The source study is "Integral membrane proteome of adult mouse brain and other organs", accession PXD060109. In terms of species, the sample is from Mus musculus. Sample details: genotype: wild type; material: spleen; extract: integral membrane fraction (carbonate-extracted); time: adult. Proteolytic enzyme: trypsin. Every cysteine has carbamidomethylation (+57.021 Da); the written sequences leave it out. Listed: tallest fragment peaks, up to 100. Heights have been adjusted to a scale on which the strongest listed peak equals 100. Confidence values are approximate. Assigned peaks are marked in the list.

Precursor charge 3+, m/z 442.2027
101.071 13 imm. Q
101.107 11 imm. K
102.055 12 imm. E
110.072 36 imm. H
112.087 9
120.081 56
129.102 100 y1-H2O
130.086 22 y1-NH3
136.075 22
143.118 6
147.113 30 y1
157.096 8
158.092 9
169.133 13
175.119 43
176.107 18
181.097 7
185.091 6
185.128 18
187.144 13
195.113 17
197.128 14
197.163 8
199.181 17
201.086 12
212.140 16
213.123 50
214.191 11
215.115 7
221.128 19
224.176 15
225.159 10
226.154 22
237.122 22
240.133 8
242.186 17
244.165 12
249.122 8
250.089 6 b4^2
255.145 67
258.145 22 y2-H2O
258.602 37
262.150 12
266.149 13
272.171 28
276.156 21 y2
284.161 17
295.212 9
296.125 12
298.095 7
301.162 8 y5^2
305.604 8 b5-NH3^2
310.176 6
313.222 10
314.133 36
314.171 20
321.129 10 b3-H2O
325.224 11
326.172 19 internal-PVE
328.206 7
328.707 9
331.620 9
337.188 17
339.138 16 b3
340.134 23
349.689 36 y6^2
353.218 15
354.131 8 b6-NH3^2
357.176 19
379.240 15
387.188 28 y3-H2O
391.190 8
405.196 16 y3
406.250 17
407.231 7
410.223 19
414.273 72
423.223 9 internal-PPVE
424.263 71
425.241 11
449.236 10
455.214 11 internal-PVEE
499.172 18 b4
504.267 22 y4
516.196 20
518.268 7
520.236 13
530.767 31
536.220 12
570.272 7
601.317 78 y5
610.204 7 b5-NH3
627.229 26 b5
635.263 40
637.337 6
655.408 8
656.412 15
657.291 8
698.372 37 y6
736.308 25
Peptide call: SNHCQPPVEEK
Match confidence: 99%
PTMs: only the fixed ones
Formula: C54H85N17O20S
Calculated monoisotopic mass: 1323.5877 Da
Precursor error: -1.1 ppm
Explained intensity: 32%